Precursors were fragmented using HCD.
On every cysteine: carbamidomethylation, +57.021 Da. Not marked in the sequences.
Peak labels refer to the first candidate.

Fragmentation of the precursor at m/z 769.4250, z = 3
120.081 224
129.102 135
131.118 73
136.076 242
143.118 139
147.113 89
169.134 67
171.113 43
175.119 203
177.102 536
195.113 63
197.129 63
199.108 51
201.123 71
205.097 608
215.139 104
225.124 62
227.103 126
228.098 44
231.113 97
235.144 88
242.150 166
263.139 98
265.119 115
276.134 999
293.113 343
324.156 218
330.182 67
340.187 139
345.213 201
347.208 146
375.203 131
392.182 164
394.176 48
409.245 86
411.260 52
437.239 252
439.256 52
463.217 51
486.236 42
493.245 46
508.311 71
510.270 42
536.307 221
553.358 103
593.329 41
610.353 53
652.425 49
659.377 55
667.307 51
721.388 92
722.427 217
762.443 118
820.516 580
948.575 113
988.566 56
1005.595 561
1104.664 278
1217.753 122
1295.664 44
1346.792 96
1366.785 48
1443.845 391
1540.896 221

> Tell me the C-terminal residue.
Residue: arginine (R).

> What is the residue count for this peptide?
Its length is 21 residues.

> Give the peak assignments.
120.081: immonium F
136.076: immonium Y
143.118: internal AV-CO
169.134: internal VP-CO
171.113: internal AV
175.119: y1
177.102: a2
195.113: internal PP
197.129: internal VP
199.108: internal PE-CO
205.097: b2
227.103: internal PE
235.144: internal VY-CO
263.139: internal VY
265.119: internal YE-CO
276.134: b3
293.113: internal YE
324.156: internal PPE
340.187: internal PEL
347.208: a4
375.203: b4
392.182: internal VYE
437.239: internal PPEL
439.256: internal PELV
463.217: internal AVYE
536.307: internal PPELV
553.358: y4
593.329: internal PPELVG
652.425: y5
667.307: b6
722.427: y13++
762.443: y14-NH3++
820.516: y7
948.575: y8
988.566: y9-NH3
1005.595: y9
1104.664: y10
1217.753: y11
1346.792: y12
1443.845: y13
1540.896: y14

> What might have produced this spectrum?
{"GFAVYEVPPELVGQPAVHLKR": "secure, 99%"}

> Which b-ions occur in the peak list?
b2, b3, b4 and b6.

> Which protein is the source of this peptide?
Calpain-1 catalytic subunit (CAPN1, P07384), residues 442 to 462.

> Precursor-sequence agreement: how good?
Compared with the calculated m/z (769.4267), the error amounts to -2.2 ppm.

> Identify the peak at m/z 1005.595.
At m/z 1005.595: y9, corresponding to the last 9 residues (GQPAVHLKR), charge 1+.